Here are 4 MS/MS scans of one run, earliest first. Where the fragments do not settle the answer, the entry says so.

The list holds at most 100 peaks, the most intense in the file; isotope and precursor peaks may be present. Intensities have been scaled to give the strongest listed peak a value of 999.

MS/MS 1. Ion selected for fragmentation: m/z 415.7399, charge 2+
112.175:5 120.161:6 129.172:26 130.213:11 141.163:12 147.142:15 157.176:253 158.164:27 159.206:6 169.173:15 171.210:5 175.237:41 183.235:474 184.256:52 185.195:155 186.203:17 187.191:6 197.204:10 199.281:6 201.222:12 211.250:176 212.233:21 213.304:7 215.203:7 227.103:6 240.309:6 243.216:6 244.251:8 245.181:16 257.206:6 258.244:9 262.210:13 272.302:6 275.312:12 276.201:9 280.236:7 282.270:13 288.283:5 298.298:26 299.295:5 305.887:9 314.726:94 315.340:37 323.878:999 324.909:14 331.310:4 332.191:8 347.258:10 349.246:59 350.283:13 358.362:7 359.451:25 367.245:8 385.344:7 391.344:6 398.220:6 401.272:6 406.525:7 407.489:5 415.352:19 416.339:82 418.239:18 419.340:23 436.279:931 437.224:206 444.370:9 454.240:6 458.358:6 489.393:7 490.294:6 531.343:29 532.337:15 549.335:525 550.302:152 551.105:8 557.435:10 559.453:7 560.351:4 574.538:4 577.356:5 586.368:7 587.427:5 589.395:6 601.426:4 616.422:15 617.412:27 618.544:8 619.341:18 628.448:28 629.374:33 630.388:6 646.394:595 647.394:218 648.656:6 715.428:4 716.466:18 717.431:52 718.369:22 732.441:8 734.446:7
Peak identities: nothing assigned
Top candidate: LAPLSSSR
Probability: 60%
Not ruled out: nothing close

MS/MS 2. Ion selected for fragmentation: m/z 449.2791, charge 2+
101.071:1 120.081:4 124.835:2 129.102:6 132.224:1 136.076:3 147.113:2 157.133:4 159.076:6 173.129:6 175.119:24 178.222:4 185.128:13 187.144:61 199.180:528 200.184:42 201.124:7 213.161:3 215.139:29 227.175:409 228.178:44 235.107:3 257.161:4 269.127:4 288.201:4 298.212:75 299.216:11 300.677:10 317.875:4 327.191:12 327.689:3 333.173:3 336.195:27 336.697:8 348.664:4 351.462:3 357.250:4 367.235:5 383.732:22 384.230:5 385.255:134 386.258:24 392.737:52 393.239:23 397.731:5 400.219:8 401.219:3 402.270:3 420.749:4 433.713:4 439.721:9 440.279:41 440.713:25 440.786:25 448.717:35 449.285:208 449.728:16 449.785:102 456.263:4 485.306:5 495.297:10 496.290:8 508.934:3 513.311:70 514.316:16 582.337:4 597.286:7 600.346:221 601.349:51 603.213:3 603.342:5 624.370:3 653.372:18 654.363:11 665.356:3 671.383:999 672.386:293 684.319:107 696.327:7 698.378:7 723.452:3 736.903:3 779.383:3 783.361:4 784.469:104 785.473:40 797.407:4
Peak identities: y_6 at 671.383, a_2 at 199.180, b_2 at 227.175, y_6 13C at 672.386, y_5 at 600.346, y_3 at 385.255, y_7 at 784.469, b_3 at 298.212, y_7^2 at 392.737, y_5 13C at 601.349, b_2 13C at 228.178, a_2 13C at 200.184, precursor-H2O^2 at 440.279, y_7 13C at 785.473, y_6^2 at 336.195, y_3 13C at 386.258, y_1 at 175.119, y_7^2 13C at 393.239, y_7-H2O^2 at 383.732, y_6-H2O at 653.372, int LA at 185.128, y_6-H2O^2 at 327.191, b_3 13C at 299.216, y_6-NH3 at 654.363, b_5-H2O at 495.297, y_5^2 at 300.677, y_6^2 13C at 336.697, int LASQ at 400.219, y_4-NH3 at 496.290, int AS at 159.076, b_4-H2O at 367.235, y_7-H2O^2 13C at 384.230, y_4^2 at 257.161, y_2 at 288.201, y_5-H2O at 582.337, int LA-CO at 157.133, y_6-H2O^2 13C at 327.689, int LASQ 13C at 401.219, Q immonium at 101.071
Top candidate: LLASQPLR
Probability: 99%
Not ruled out: nothing close
Chemical formula: C40H72N12O11

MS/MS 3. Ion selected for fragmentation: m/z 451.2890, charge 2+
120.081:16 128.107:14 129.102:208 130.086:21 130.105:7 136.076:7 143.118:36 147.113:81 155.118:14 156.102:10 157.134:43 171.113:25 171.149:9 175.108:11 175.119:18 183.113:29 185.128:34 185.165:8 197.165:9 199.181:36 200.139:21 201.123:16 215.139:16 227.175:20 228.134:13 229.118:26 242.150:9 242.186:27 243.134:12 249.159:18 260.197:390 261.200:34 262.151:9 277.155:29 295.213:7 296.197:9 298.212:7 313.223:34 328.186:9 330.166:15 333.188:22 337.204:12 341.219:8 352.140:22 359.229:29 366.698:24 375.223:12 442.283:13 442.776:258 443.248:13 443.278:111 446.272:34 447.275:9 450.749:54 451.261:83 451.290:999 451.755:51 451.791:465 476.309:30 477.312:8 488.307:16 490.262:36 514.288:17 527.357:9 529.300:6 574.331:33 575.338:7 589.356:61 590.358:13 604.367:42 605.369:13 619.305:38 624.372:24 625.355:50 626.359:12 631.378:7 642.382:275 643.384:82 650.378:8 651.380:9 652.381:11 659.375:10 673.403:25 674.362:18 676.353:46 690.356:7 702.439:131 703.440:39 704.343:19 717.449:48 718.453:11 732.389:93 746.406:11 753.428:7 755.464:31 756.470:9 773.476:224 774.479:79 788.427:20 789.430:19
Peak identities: precursor^2 at 451.290, precursor^2 13C at 451.791, y_2 at 260.197, b_6 at 642.382, precursor-NH3^2 at 442.776, y_7 at 773.476, y_1-H2O at 129.102, y_6 at 702.439, precursor-NH3^2 13C at 443.278, b_6 13C at 643.384, y_1 at 147.113, y_7 13C at 774.479, y_5 at 589.356, b_6-NH3 at 625.355, int AI-CO at 157.134, y_6 13C at 703.440, y_2 13C at 261.200, int AI at 185.128, b_3 at 313.223, b_7 at 755.464, b_2-NH3 at 183.113, y_2-H2O at 242.186, int LD at 229.118, b_6-H2O at 624.372, y_1-NH3 at 130.086, b_2 at 200.139, y_4 at 488.307, int IT at 215.139, int LD-CO at 201.123, int TLD at 330.166, int ITLD at 443.248, precursor-H2O^2 at 442.283, y_5 13C at 590.358, y_3 at 375.223, b_6-NH3 13C at 626.359, b_7 13C at 756.470, b_3-NH3 at 296.197, b_5 at 527.357, b_3-H2O at 295.213, y_1-H2O 13C at 130.105
Top candidate: KAITLDLK
Probability: 99%
Not ruled out: nothing close
Chemical formula: C41H76N10O12

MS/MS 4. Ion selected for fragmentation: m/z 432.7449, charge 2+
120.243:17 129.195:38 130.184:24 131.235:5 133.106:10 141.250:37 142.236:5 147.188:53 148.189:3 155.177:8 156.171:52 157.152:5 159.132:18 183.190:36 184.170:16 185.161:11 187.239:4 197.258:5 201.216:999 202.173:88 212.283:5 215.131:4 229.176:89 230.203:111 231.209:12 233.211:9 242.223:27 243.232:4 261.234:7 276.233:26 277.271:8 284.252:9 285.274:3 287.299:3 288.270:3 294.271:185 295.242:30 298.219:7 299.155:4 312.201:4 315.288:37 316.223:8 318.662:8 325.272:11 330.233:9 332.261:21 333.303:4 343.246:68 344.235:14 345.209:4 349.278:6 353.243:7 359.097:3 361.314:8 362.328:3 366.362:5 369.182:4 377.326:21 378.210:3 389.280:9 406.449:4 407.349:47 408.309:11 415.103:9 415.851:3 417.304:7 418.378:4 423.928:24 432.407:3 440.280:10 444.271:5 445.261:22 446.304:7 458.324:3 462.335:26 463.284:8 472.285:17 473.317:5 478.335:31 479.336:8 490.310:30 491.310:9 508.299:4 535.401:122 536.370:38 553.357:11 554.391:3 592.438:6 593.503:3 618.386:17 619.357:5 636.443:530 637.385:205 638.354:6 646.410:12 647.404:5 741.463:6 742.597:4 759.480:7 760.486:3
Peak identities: b_4-H2O at 369.182
Top candidate: DITGALFK
Probability: 60%
Not ruled out: nothing close

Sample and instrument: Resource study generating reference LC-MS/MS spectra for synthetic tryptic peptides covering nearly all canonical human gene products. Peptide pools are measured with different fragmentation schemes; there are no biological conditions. Conditions of this sample: run type: standard. Fragmentation mode: HCD. Origin: chemical peptide synthesis.